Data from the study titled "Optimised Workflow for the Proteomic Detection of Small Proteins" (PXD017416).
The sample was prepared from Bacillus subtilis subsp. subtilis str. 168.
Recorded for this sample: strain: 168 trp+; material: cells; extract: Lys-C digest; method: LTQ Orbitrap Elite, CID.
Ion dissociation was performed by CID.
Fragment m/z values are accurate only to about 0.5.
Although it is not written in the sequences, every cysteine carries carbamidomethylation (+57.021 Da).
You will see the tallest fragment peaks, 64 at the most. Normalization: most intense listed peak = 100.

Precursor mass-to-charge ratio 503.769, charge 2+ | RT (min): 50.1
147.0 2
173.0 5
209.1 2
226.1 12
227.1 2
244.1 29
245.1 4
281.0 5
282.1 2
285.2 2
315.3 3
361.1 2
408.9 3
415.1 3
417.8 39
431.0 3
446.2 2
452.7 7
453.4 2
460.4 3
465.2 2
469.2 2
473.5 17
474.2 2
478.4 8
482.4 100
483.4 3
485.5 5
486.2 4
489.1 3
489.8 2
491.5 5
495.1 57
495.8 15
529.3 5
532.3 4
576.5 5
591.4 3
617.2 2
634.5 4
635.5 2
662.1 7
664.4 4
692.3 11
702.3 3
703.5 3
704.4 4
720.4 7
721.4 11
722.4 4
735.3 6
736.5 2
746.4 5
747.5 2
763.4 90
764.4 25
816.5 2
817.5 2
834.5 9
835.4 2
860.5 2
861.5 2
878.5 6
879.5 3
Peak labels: 173.0 -> b(1) | 226.1 -> y(2)-H2O | 244.1 -> y(2) | 315.3 -> y(3) | 417.8 -> y(7)++ | 495.1 -> precursor-H2O++ | 529.3 -> b(4) | 664.4 -> a(5) | 692.3 -> b(5) | 704.4 -> y(6)-NH3 | 721.4 -> y(6) | 722.4 -> y(6) M+1 | 735.3 -> a(6) | 746.4 -> b(6)-NH3 | 747.5 -> b(6)-NH3 M+1 | 763.4 -> b(6) | 764.4 -> b(6) M+1 | 816.5 -> y(7)-H2O | 834.5 -> y(7) | 835.4 -> y(7) M+1 | 860.5 -> b(7)
Top hit: (+43.01)-ELSRYAPK [strong, 90%]
Mods: carbamylation on the N-terminus; Monoisotopic mass: 1005.5243 Da; Matched intensity: 55%; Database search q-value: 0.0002; Protein match: Polyribonucleotide nucleotidyltransferase (pnp, P50849); Observed mass: 1005.523 Da; Order not fixed by the main ion series: S3-R4